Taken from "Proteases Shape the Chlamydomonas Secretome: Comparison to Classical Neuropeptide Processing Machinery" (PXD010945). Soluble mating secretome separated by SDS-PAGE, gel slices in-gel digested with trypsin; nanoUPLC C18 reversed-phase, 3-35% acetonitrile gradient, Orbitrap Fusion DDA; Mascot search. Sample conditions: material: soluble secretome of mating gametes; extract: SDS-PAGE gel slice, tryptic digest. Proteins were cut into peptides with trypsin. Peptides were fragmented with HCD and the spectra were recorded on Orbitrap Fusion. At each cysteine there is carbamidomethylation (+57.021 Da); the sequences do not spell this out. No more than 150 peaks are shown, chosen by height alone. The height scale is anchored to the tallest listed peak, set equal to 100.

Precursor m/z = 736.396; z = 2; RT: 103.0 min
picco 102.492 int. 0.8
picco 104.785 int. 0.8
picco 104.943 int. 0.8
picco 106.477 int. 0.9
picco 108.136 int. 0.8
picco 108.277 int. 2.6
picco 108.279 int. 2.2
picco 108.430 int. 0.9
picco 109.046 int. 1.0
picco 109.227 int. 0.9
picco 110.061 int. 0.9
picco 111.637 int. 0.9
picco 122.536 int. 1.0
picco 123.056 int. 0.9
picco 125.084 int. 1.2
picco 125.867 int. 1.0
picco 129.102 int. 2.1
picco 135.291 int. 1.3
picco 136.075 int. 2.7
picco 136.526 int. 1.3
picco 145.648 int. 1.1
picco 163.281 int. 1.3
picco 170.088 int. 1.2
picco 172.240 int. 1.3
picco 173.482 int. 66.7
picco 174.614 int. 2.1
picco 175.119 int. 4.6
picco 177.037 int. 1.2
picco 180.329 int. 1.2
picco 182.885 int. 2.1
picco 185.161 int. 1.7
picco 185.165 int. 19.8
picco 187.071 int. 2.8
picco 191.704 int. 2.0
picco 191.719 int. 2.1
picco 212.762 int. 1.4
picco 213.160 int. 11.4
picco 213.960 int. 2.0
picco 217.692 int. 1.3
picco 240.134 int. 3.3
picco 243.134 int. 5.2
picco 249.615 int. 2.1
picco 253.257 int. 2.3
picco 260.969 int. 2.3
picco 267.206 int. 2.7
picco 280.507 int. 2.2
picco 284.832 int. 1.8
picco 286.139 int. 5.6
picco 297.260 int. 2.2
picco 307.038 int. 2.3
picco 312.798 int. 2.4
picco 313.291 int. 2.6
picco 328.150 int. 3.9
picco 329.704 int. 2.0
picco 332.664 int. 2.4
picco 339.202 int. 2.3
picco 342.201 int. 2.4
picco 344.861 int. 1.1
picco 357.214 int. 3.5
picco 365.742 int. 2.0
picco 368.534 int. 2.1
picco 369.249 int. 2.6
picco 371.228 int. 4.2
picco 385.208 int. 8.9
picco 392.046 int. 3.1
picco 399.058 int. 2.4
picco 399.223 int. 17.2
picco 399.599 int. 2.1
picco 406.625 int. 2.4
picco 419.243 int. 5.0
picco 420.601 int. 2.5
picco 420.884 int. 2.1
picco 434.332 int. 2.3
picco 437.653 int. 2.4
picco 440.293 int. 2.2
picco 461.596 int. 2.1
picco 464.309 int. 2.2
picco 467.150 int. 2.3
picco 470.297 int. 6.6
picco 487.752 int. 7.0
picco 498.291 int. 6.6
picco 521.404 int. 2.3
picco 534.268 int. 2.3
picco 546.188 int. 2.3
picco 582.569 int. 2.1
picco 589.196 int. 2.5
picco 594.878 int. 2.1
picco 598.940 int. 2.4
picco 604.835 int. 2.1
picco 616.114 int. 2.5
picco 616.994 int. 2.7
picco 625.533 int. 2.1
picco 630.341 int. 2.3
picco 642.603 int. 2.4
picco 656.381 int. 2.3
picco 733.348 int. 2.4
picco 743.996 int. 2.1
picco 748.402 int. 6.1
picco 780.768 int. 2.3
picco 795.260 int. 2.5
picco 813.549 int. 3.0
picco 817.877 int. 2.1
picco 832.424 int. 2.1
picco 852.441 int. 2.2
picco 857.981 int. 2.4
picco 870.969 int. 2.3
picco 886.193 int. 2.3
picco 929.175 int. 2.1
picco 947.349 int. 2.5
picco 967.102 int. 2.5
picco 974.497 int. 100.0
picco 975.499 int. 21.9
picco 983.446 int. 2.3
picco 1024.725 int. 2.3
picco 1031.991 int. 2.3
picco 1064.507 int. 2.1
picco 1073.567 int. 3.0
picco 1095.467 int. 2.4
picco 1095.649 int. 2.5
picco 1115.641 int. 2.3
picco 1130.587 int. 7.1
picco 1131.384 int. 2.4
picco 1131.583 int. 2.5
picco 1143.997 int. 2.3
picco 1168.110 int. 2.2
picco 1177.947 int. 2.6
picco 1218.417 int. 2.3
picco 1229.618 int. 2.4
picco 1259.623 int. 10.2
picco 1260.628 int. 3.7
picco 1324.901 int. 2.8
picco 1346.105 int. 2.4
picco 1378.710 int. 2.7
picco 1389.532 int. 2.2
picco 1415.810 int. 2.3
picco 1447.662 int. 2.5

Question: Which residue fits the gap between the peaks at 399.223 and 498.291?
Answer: For a gap of 99.068, the match is valine (V), with residue mass 99.068.

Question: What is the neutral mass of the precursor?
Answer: 1470.777 Da, i.e. (m/z − 1.00728) × 2.

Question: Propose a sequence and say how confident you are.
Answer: VIEGVPETLDMLR (prob. 99%)

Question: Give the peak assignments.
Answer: y1 (175.119), y3 (419.243), y4 (534.268), y6 (748.402), y8 (974.497), y8 2+ (487.752), y9 (1073.567), y10 (1130.587), y11 (1259.623), b2 (213.160), b3 (342.201), b4 (399.223), b5 (498.291), a2 (185.165), a4 (371.228), a5 (470.297), internal EG (187.071), internal IE (243.134), internal EGV (286.139), internal PET (328.150), y8 13C (975.499), y10 13C (1131.583), y11 13C (1260.628)

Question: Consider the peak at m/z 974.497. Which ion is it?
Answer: m/z 974.497 is due to y8, that is, the last 8 residues (PETLDMLR), charge 1+.

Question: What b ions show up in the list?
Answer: b2, b3, b4 and b5.

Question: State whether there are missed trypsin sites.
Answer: No.